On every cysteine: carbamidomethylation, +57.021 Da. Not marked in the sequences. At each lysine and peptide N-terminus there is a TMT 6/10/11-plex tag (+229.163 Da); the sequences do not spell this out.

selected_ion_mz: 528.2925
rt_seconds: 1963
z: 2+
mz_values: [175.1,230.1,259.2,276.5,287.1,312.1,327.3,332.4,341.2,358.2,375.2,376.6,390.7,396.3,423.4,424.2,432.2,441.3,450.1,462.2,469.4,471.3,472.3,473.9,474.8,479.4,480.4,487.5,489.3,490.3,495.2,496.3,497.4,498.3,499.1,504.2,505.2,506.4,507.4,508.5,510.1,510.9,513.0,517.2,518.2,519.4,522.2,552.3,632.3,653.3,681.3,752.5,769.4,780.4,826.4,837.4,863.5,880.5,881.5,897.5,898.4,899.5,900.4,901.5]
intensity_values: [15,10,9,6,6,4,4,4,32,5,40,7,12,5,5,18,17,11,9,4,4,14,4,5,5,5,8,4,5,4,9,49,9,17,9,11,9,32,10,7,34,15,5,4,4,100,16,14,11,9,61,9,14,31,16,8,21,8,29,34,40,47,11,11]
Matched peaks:
ion	m/z
y1+ +R	175.1
y3+ +VT	375.2
y4+ +E	504.2
y5+ +Q	632.3
y6+ +H	769.4
b1+ +G	287.1
b2+ +H	424.2
b3+ +Q	552.3
b4+ +E	681.3
b4++	341.2
b5+ +V	780.4
b5++	390.7
b6+ +T	881.5
b6++	441.3
y3-NH3+	358.2
b6-H2O+	863.5
a2+	396.3
a1+ or y2-NH3+	259.2
precursor-H2O++	519.4
Likeliest peptide: GHQEVTR - near certain, 99%
Chemical formula: C41[13C]4H75N14[15N]O14 | Theoretical neutral mass: 1054.5722 Da | Matched intensity: 45% | Bonds covered: 6 of 6 | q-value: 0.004 | Order not shown by the fragments: none

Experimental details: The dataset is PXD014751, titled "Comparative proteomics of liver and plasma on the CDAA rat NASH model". Sample source (organism): Rattus norvegicus. Experimental condition: strain: Han Wistar (RjHan:WI); time: 12 weeks on diet; diet: CDAA and CSAA animals mixed in one TMT plex. The proteins had been digested by trypsin. Peptides were fragmented with CID and the spectra were recorded on Orbitrap Fusion Lumos. Low-resolution MS/MS; allow 0.5 m/z on fragment masses.